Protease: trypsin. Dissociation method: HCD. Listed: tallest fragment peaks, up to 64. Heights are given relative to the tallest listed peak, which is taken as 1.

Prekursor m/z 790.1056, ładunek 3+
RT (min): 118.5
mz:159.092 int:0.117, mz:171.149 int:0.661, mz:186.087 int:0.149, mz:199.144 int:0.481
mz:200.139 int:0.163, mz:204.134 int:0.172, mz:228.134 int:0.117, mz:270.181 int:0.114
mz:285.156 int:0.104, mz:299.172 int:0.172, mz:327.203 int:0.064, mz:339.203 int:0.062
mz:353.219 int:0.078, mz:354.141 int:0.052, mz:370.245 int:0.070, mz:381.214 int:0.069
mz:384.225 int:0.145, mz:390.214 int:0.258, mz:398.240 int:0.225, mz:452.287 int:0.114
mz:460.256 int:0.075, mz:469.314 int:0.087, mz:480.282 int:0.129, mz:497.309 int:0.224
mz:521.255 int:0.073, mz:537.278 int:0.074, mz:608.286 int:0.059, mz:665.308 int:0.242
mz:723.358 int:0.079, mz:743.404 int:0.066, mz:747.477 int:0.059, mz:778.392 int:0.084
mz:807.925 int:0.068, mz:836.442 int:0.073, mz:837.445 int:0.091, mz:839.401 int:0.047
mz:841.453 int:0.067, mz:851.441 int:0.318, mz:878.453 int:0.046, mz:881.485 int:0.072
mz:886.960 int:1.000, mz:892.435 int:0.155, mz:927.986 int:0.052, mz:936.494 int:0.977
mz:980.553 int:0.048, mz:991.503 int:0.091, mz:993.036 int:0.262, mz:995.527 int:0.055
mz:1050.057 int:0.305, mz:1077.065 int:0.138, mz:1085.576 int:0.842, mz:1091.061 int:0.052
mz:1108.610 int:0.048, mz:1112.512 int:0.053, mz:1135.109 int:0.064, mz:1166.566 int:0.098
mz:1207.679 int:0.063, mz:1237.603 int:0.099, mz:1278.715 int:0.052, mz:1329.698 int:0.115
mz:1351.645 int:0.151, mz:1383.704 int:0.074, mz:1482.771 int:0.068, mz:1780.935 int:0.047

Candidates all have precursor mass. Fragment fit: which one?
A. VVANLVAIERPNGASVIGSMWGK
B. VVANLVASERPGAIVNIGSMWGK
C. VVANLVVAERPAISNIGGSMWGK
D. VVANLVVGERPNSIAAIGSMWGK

B, peptide VVANLVASERPGAIVNIGSMWGK. The b and y ions that match come to 17 for A, 22 for B, 15 for C and 16 for D.

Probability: 0.90
Peak identities:
204.134: y2 +GK
390.214: y3 +W
521.255: y4 +M
608.286: y5 +S
665.308: y6 +G
778.392: y7 +I
892.435: y8 +N
991.503: y9 +V
1329.698: y13
743.404: y14++ +R
807.925: y15++ +E
851.441: y16++ +S
886.960: y17++ +A
936.494: y18++ +V
993.036: y19++ +L
1050.057: y20++ +N
1085.576: y21++ +A
1135.109: y22++ +V
199.144: b2 +VV
270.181: b3 +A
384.225: b4 +N
497.309: b5 +L
878.453: y17-NH3++
927.986: y18-NH3++
1077.065: y21-NH3++
480.282: b5-NH3
171.149: a2
469.314: a5
186.087: int. AN
200.139: int. NL-CO
228.134: int. NL
285.156: int. VAN
299.172: int. ANL
327.203: int. NLV
339.203: int. PGAI
398.240: int. VANL
159.092: imm(W)